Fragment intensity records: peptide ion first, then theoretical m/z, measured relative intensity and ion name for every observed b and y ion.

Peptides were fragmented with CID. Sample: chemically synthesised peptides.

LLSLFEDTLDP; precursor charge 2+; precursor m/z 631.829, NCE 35
227.175 11 b2
314.207 25 b3
344.182 1 y3
427.292 11 b4
445.229 5 y4
560.256 100 y5
574.360 48 b5
689.299 40 y6
703.403 95 b6
818.429 22 b7
836.367 24 y7
919.477 3 b8
949.451 7 y8
1036.483 11 y9

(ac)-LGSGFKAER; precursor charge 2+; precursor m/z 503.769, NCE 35
175.119 13 y1
213.123 9 b2
300.155 4 b3
304.162 6 y2
325.685 3 y5++
354.195 13 y6++
357.177 8 b4
375.199 25 y3
397.711 31 y7++
426.222 100 y8++
650.362 14 y5
703.377 3 b7
707.383 29 y6
794.416 8 y7
832.420 11 b8
851.437 40 y8

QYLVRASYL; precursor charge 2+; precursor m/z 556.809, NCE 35
292.129 18 b2
295.165 59 y2
382.197 9 y3
405.213 14 b3
409.730 3 b7++
411.248 10 y7++
453.234 13 y4
491.261 46 b8++
492.779 3 y8++
504.282 9 b4
609.336 100 y5
660.383 5 b5
708.404 38 y6
731.420 5 b6
818.452 18 b7
821.488 44 y7
981.515 4 b8
984.551 1 y8

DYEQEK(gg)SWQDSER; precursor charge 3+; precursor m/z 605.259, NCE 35
175.119 3 y1
279.098 30 b2
304.162 5 y2
317.643 11 y5++
391.194 17 y3
408.140 21 b3
410.683 30 y6++
454.199 53 y7++
497.709 4 b7++
506.221 94 y4
536.199 7 b4
575.268 39 y8++
590.749 30 b8++
634.279 88 y5
639.789 34 y9++
654.778 24 b9++
665.241 21 b5
703.818 51 y10++
712.292 11 b10++
755.808 5 b11++
768.340 100 y11++
820.358 21 y6
849.871 5 y12++
907.379 47 b6
994.411 17 b7
1180.491 4 b8

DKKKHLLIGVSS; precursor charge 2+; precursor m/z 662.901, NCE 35
193.082 2 y2
244.129 5 b2
349.172 3 y4
372.224 3 b3
413.245 3 y8++
432.277 3 b7++
462.256 8 y5
477.293 4 y9++
488.819 19 b8++
500.319 13 b4
517.329 7 b9++
541.340 8 y10++
566.864 100 b10++
575.340 9 y6
605.388 63 y11++
610.380 82 b11++
637.378 4 b5
688.424 4 y7
750.462 9 b6
825.483 17 y8
863.546 13 b7
953.578 11 y9
976.630 24 b8
1033.652 5 b9
1081.673 9 y10
1132.720 5 b10

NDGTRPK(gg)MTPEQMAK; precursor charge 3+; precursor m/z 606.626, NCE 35
218.150 1 y2
230.077 17 b2
272.627 2 b5++
287.099 2 b3
349.190 2 y3
352.176 21 y6++
388.146 5 b4
402.700 5 y7++
442.223 4 b7++
468.220 3 y8++
477.249 6 y4
507.743 6 b8++
544.247 23 b5
558.267 20 b9++
589.289 61 y9++
606.793 1 b10++
637.815 37 y10++
641.300 5 b6
671.314 5 b11++
703.344 54 y6
715.866 18 y11++
735.344 3 b12++
766.390 36 y12++
794.900 100 y13++
800.864 3 b13++
804.392 17 y7
836.383 10 b14++
852.414 32 y14++
883.438 2 b7
935.432 11 y8
1115.526 1 b9

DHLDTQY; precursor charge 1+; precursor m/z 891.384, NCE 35
253.093 6 b2
366.177 30 b3
411.187 2 y3
481.204 39 b4
582.252 31 b5
639.298 14 y5
710.310 100 b6
776.357 18 y6

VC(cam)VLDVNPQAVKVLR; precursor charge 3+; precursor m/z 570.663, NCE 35
175.119 4 y1
260.106 30 b2
288.203 7 y2
359.175 19 b3
387.271 10 y3
455.795 12 y8++
472.259 6 b4
562.351 39 y10++
587.286 11 b5
619.864 16 y11++
662.358 3 b12++
676.406 55 y12++
685.472 2 y6
686.354 19 b6
711.892 2 b13++
725.941 100 y13++
768.434 2 b14++
800.397 6 b7
805.956 10 y14++
813.531 2 y7
1024.626 21 y9
1025.508 9 b9

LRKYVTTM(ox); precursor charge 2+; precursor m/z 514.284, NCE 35
166.053 44 y1
267.101 42 y2
270.192 8 b2
368.149 28 y3
381.237 6 b6++
398.287 14 b3
431.761 36 b7++
457.742 8 y7++
467.217 8 y4
561.351 20 b4
630.280 6 y5
660.419 100 b5
758.375 12 y6
761.467 42 b6
862.515 50 b7

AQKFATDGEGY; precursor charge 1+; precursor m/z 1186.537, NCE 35
425.167 3 y4
475.266 25 b4
540.194 3 y5
546.303 31 b5
641.241 7 y6
647.351 24 b6
712.278 13 y7
762.378 85 b7
819.400 10 b8
859.347 29 y8
948.442 100 b9
987.442 89 y9
1005.464 42 b10
1115.500 2 y10

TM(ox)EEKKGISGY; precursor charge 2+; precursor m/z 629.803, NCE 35
249.090 38 b2
326.135 38 y3
378.133 25 b3
467.239 12 b8++
505.761 38 y9++
507.176 50 b4
510.755 38 b9++
539.266 50 b10++
579.279 50 y10++
624.335 12 y6
752.430 75 y7
763.365 25 b6
881.473 50 y8
933.471 62 b8
1010.515 100 y9

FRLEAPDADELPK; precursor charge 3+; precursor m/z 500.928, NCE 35
147.113 2 y1
209.134 2 b3++
244.166 22 y2
301.163 9 y5++
304.177 2 b2
309.174 3 b5++
336.682 11 y6++
357.250 19 y3
394.195 4 y7++
415.214 40 b7++
417.261 4 b3
442.722 79 y8++
450.732 41 b8++
478.240 23 y9++
486.292 54 y4
508.246 4 b9++
542.761 5 y10++
546.303 21 b4
572.767 16 b10++
599.304 9 y11++
601.319 100 y5
617.341 38 b5
629.309 38 b11++
672.356 35 y6
677.836 10 b12++
714.393 5 b6
787.383 14 y7
829.420 8 b7
884.436 3 y8
900.457 1 b8
1015.484 1 b9

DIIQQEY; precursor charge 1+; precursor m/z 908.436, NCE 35
342.202 2 b3
439.182 10 y3
470.261 9 b4
567.241 8 y4
598.320 32 b5
680.325 9 y5
727.362 100 b6

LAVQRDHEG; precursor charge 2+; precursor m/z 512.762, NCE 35
342.141 6 y3
410.725 44 b7++
420.702 50 y7++
456.220 25 y8++
457.168 12 y4
475.246 100 b8++
613.269 19 y5
683.383 12 b6
741.327 19 y6
820.442 31 b7
840.396 12 y7